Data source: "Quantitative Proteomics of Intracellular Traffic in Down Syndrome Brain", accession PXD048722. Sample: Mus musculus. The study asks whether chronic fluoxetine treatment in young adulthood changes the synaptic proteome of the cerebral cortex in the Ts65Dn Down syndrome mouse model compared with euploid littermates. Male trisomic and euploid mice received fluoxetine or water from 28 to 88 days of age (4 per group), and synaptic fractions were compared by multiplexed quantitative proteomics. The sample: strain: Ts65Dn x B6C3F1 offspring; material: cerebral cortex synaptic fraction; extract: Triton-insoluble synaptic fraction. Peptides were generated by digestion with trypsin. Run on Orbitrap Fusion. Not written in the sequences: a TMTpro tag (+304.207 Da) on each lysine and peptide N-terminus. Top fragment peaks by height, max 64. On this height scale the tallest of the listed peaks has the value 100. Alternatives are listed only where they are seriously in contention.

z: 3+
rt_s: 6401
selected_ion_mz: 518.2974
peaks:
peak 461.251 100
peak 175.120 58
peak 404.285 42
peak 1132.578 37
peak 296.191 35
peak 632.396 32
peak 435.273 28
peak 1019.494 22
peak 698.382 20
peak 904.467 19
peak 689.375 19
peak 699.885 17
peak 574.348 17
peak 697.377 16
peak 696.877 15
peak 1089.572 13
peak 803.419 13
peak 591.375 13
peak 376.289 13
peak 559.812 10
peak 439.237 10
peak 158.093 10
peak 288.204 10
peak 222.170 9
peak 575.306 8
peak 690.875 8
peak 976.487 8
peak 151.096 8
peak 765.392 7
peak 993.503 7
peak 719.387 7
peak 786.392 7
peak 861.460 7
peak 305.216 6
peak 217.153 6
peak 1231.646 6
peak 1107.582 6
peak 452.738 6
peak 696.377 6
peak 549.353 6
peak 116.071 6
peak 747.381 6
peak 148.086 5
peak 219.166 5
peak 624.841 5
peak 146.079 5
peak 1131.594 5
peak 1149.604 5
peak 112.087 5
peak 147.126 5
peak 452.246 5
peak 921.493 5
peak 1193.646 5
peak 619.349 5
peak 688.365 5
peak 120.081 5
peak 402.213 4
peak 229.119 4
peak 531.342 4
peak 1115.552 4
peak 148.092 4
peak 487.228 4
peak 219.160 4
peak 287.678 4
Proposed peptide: VLDTNDRFLR
Reliability: 0.99
Molecular formula: C62[13C]7H114N18[15N]2O20
Calculated mass: 1551.8694 Da
Precursor mass error: +0.6 ppm
Matched intensity: 68%
Bonds covered: 6 of 9
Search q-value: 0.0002
Stretches of unproven order: L2-D3, T4-D6
Interpreted peaks:
  175.120 y1
  288.204 y2
  435.273 y3
  591.375 y4
  296.191 y4^2
  921.493 y7
  461.251 y7^2
  1149.604 y9
  575.306 y9^2
  404.285 b1
  632.396 b3
  559.812 b7^2
  158.093 y1-17
  574.348 y4-17
  287.678 y4-17^2
  689.375 y5-17
  803.419 y6-17
  402.213 y6-17^2
  904.467 y7-17
  452.246 y7-18^2
  452.738 y7-17^2
  1019.494 y8-17
  1131.594 y9-18
  1132.578 y9-17
  376.289 a1
  229.119 internal LD
  487.228 internal TNDR
  112.087 imm R-17
  120.081 imm F
  305.216 whole tag